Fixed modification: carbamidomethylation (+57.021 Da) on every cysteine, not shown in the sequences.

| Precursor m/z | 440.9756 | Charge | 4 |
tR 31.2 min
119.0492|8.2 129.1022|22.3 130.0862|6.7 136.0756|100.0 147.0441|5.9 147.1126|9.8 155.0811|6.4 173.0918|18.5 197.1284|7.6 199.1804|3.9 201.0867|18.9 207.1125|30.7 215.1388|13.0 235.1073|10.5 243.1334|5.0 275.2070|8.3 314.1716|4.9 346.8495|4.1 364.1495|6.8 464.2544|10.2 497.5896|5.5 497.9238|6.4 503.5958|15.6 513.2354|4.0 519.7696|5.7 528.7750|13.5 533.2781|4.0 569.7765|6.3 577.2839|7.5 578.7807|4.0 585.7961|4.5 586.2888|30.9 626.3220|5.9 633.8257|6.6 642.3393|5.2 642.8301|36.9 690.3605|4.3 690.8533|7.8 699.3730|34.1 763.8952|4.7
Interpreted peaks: y1 = 147.11, y2 = 275.21, y7^2+ = 464.25, y8^2+ = 528.78, y9^2+ = 586.29, y10^2+ = 642.83, y11^2+ = 699.37, y12^2+ = 763.90, y13^3+ = 533.28, b2 = 235.11, b3 = 364.15, y1-H2O = 129.10, y1-NH3 = 130.09, y8-H2O^2+ = 519.77, y9-H2O^2+ = 577.28, y10-H2O^2+ = 633.83, y11-H2O^2+ = 690.36, y11-NH3^2+ = 690.85, a2 = 207.11, int(AE-CO) = 173.09, int(AE) = 201.09, int(EL-CO) = 215.14, int(EL) = 243.13, int(AEL) = 314.17, immonium Y = 136.08
Putative peptide: YAELLDEHRTEQ[Deamidated]KK
Certainty: 0.99
Other candidates: -
Formula: C76H121N21O27; Error: -0.4 ppm; Share of listed intensity explained: 82%; Cleavages seen: 9 of 13

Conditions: The material is from Homo sapiens. The digest was prepared with trypsin. Fragmented using HCD.